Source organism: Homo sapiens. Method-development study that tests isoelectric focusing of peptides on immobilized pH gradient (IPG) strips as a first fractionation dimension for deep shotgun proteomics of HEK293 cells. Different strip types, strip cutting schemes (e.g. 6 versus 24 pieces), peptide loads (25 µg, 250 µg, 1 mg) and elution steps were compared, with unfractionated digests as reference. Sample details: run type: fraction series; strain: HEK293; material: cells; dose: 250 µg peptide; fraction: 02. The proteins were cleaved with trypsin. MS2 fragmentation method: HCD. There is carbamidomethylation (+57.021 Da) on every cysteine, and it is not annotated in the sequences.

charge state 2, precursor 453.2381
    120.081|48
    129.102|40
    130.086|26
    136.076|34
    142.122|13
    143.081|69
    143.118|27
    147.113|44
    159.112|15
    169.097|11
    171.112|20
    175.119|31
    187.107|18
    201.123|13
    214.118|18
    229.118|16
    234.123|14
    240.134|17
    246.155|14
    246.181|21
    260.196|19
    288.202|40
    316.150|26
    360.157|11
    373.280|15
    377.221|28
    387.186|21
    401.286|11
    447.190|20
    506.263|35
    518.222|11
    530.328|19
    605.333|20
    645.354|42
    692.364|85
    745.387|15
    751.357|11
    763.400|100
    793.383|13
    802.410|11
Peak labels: y1-H2O (129.10) | y1-NH3 (130.09) | b1 (143.08) | y1 (147.11) | int. SV-CO (159.11) | int. SV-H2O (169.10) | int. SV (187.11) | int. VE-CO (201.12) | b2 (214.12) | int. VE (229.12) | y2 (246.18) | int. SVE (316.15) | int. VEM (360.16) | y3 (377.22) | int. ASVE (387.19) | int. SVEM (447.19) | y4 (506.26) | y5 (605.33) | y6 (692.36) | y7-H2O (745.39) | y7 (763.40)
Assignment: (+43.01)-VASVEMVK
P(correct): 99%
Other candidates: none close
Modified residues: carbamylation on the N-terminus
Error: -7.9 ppm
Share of listed intensity explained: 61%
Protein's organism: Homo sapiens
Neutral mass: 904.462 Da
Stretches of unproven order: none